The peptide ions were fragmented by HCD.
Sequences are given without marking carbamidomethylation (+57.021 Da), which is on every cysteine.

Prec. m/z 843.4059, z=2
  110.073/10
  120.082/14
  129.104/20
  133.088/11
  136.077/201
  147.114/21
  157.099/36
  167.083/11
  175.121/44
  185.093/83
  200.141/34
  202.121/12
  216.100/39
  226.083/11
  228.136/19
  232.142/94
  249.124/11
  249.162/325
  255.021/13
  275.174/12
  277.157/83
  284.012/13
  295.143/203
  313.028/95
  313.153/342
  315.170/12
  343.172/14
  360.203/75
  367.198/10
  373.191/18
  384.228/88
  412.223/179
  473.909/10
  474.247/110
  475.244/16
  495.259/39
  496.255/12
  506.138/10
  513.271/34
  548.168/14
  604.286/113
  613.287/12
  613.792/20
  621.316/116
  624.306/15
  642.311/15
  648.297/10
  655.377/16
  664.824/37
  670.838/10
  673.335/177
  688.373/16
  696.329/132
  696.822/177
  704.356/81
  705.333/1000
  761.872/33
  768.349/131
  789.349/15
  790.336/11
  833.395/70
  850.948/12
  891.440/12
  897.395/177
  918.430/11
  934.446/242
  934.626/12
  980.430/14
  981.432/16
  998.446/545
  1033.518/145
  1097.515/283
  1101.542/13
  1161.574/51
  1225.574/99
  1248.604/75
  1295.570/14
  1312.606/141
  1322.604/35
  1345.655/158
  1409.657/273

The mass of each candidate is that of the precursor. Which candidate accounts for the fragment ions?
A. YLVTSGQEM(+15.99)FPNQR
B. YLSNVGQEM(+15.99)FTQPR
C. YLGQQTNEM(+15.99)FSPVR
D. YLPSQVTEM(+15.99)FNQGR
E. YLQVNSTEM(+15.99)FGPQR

The answer is D. Matching the b and y ions to the spectrum gives 6 for A, 6 for B, 5 for C, 17 for D and 6 for E.

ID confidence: firm
Fragment annotation:
imm. F: 120.082
imm. Y: 136.077
internal PS-CO: 157.099
internal PS-H2O: 167.083
y1: 175.121
internal PS: 185.093
internal QV-CO: 200.141
internal SQ: 216.100
internal QV: 228.136
y2: 232.142
a2: 249.162
b2: 277.157
internal PSQ-H2O: 295.143
internal PSQ: 313.153
internal SQV: 315.170
y3-NH3: 343.172
y3: 360.203
internal PSQV: 412.223
y4: 474.247
internal PSQVT: 513.271
y5-NH3: 604.286
y10++: 613.287
y5: 621.316
internal PSQVTE: 642.311
y11-NH3++: 648.297
y12-CH4SO++: 673.335
b6: 688.373
y12-H2O++: 696.329
y12-NH3++: 696.822
y6-CH4SO: 704.356
y12++: 705.333
y13++: 761.872
y6: 768.349
y7-CH4SO: 833.395
y7: 897.395
y8-CH4SO: 934.446
y8-H2O: 980.430
y8-H2O 13C: 981.432
y8: 998.446
y9-CH4SO: 1033.518
y9: 1097.515
y10-CH4SO: 1161.574
y10: 1225.574
y11-CH4SO: 1248.604
y11-NH3: 1295.570
y11: 1312.606
y12-CH4SO: 1345.655
y12: 1409.657